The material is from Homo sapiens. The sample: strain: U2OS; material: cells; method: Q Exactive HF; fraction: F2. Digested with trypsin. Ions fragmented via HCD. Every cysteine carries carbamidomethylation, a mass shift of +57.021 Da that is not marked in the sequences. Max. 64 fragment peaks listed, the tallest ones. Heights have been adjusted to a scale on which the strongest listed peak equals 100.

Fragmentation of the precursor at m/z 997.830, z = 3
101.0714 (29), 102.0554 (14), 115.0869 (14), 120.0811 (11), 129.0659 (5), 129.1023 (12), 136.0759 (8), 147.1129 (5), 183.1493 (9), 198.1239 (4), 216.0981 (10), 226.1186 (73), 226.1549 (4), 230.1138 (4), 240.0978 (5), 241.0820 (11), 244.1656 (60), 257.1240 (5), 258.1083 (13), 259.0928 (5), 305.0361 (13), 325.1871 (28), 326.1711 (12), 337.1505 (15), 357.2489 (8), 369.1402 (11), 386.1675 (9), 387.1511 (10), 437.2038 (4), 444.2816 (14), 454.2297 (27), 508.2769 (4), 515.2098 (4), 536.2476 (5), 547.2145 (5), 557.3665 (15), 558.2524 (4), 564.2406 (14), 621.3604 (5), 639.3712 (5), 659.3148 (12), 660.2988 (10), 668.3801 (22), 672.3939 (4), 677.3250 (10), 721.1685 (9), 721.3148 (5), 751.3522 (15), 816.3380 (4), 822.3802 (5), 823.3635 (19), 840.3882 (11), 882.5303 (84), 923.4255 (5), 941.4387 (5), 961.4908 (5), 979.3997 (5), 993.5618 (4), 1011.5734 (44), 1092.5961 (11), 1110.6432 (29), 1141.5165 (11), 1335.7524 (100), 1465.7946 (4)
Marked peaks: y1+ = 147.1129 | y2+ = 244.1656 | y3+ = 357.2489 | y4+ = 444.2816 | y5+ = 557.3665 | y6+ = 672.3939 | y8+ = 882.5303 | y9+ = 1011.5734 | y10+ = 1110.6432 | y12+ = 1335.7524 | y12++ = 668.3801 | b2+ = 216.0981 | b5+ = 564.2406 | b6+ = 677.3250 | b7+ = 840.3882 | b8+ = 941.4387 | b10+ = 1141.5165 | y1-H2O+ = 129.1023 | y2-H2O+ = 226.1549 | y9-H2O+ = 993.5618 | b5-NH3+ = 547.2145 | b6-H2O+ = 659.3148 | b6-NH3+ = 660.2988 | b7-H2O+ = 822.3802 | b7-NH3+ = 823.3635 | b8-H2O+ = 923.4255 | a5+ = 536.2476 | int(GA) = 129.0659 | int(PQ-CO) = 198.1239 | int(PQ) = 226.1186 | int(TQ) = 230.1138 | int(QE-H2O) = 240.0978 | int(EE-H2O) = 241.0820 | int(GAQ) = 257.1240 | int(QE) = 258.1083 | int(EE) = 259.0928 | int(PQV) = 325.1871 | int(VEP) = 326.1711 | int(QEE-H2O) = 369.1402 | int(EGAQ) = 386.1675 | int(QEE) = 387.1511 | int(EPQV) = 454.2297 | int(PLDLSL) = 639.3712 | immonium Q = 101.0714 | immonium E = 102.0554 | immonium Y = 136.0759
Proposed peptides: {"NTQGYLYTAEGAQEEPQVEPLDLSLPK as its M+1 isotope": 0.90}
Mods: none | Elemental formula: C132H204N32O47 | Intensity explained: 85% | Backbone bonds with an ion: 16 of 26 | From protein: Zinc finger E-box-binding homeobox 1 (ZEB1, P37275) | Position in protein: 715-741 | Residues whose order the peaks leave open: N1-T2, Q3-Y5, A9-E10, G11-E15, P16-Q17, P20-L21